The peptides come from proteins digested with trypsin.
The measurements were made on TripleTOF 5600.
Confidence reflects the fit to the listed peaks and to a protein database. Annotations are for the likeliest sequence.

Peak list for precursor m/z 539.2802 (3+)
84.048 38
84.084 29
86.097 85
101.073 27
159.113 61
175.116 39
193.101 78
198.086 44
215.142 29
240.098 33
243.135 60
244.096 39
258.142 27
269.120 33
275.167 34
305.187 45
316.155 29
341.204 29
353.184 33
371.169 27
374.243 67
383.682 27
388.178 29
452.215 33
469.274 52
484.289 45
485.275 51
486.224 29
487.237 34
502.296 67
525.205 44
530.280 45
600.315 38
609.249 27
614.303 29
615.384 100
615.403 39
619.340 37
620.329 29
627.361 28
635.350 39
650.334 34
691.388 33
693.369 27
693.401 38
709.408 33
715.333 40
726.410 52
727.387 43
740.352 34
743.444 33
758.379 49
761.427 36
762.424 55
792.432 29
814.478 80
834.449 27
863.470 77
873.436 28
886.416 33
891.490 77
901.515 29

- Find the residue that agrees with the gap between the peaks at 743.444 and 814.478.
  Spacing 71.034 -> alanine (A), residue mass 71.037.

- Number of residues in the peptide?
  Its length is 14 residues.

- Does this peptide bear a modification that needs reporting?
  No, none.

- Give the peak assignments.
  86.097 imm(L/I), 101.073 imm(Q), 215.142 a2, 243.135 b2, 258.142 y2-NH3, 275.167 y2, 353.184 b3-H2O, 374.243 y3, 484.289 y4-H2O, 485.275 y4-NH3, 486.224 b4, 502.296 y4, 615.384 y5, 715.333 b6, 726.410 y6-NH3, 743.444 y6, 814.478 y7, 901.515 y8

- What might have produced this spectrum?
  {"LEQDQTSAQLQVQK": "near certain"}

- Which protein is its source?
  Dystonin (DST, Q03001), residues 5859 to 5872.

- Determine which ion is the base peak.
  The m/z 615.384 peak is y5, meaning the last 5 residues (LQVQK), charge 1+.